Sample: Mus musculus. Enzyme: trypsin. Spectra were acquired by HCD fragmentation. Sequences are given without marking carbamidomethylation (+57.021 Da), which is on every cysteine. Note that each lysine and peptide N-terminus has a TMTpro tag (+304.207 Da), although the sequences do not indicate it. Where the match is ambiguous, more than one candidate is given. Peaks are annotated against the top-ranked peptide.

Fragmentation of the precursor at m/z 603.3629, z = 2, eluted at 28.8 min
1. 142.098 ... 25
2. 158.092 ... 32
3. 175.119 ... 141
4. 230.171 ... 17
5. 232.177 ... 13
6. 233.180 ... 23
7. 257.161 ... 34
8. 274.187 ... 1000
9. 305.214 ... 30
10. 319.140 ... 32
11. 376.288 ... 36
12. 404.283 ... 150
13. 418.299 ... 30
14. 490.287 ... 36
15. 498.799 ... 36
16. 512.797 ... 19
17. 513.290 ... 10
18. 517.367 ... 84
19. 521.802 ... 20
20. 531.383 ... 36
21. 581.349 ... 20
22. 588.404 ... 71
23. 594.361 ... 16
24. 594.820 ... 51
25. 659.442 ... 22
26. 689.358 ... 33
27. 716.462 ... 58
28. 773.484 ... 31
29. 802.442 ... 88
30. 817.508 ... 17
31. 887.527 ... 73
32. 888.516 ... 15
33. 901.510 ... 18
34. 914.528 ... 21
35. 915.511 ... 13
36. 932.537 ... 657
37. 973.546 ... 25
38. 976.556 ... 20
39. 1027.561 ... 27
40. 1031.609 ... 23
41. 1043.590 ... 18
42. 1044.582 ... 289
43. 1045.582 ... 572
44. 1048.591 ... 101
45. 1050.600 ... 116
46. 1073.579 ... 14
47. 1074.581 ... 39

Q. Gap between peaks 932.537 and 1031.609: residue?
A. The match is valine (V): gap 99.072, residue mass 99.068.

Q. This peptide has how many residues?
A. 8 residues in total.

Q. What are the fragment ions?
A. 175.119 y1 +R, 274.187 y2 +V, 689.358 y6, 802.442 y7 +L, 404.283 b1 +V, 517.367 b2 +L, 588.404 b3 +A, 716.462 b4 +Q, 817.508 b5 +T, 932.537 b6 +D, 1031.609 b7 +V, 158.092 y1-NH3, 257.161 y2-NH3, 914.528 b6-H2O, 915.511 b6-NH3, 376.288 a1, 594.361 prec-H2O++, 305.214 intact tag

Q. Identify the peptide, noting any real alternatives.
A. VLAQTDVR (prob. 99%)

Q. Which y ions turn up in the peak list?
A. y1, y2, y6 and y7.

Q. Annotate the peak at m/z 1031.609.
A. The peak at m/z 1031.609 comes from b7, that is, the first 7 residues (VLAQTDV), charge 1+.